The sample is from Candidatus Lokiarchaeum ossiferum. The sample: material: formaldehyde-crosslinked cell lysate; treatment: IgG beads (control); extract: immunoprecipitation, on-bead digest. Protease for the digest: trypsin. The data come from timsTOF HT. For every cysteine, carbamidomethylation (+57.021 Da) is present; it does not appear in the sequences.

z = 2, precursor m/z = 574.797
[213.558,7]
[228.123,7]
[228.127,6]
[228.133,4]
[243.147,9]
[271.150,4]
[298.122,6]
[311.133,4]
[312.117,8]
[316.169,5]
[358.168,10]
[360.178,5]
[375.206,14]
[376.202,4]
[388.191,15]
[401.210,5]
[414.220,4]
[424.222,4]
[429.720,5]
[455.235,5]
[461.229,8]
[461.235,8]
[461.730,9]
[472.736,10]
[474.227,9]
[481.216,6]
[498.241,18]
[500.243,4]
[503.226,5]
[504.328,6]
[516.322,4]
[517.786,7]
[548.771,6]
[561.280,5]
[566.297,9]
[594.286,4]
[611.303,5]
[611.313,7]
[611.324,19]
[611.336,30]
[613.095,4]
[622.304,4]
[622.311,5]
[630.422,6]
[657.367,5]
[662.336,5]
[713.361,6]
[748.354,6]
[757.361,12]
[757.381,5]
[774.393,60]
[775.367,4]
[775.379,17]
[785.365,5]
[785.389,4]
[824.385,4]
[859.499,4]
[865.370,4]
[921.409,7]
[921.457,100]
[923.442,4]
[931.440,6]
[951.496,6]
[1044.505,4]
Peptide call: NIFYIHEGR
Confidence in the match: 95%
Could also be: -
Mods: none | Monoisotopic mass: 1147.5774 Da | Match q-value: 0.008 | From protein: Serine/threonine-protein kinase PknD (NEF87_002802, A0ABY6HSM2) | Taxon: Candidatus Lokiarchaeum | Measured neutral mass: 1147.579 Da | Order taken from the database: N1-I2, H6-R9
Identified fragments: 921.457 is y7, 774.393 is y6, 611.324 is y5, 498.241 is y4, 375.206 is b3, 757.361 is y6-NH3, 461.235 is y7++, 481.216 is y4-NH3, 561.280 is internal FYIH, 228.133 is b2, 424.222 is internal IFY